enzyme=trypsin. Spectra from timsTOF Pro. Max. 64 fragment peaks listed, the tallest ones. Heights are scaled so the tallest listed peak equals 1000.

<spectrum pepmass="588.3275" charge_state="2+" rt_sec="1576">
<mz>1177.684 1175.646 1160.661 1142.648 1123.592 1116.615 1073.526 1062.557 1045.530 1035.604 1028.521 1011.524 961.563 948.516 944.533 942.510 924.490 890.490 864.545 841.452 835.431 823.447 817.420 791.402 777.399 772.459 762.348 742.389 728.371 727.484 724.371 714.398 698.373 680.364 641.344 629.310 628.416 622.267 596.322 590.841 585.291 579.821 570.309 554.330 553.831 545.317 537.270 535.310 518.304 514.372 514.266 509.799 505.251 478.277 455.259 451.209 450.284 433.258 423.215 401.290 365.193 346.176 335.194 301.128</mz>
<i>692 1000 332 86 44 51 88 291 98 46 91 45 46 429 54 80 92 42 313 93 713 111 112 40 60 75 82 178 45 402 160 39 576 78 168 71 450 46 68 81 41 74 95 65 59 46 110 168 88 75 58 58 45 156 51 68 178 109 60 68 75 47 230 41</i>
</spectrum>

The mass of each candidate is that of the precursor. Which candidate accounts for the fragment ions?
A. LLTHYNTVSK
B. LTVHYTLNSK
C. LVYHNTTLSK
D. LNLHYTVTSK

LNLHYTVTSK, option D. b and y ions matched to peaks: 3 for A, 2 for B, 3 for C and 11 for D.

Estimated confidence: 99%
Fragment ions:
301.128: HY internal
335.194: y3
365.193: NLH internal
450.284: a4
478.277: b4
535.310: y5
641.344: b5
680.364: y6-H2O
698.373: y6
714.398: a6
724.371: b6-H2O
742.389: b6
817.420: y7-H2O
823.447: b7-H2O
835.431: y7
841.452: b7
924.490: b8-H2O
942.510: b8
948.516: y8
1011.524: b9-H2O
1045.530: y9-NH3
1062.557: y9
1175.646: prec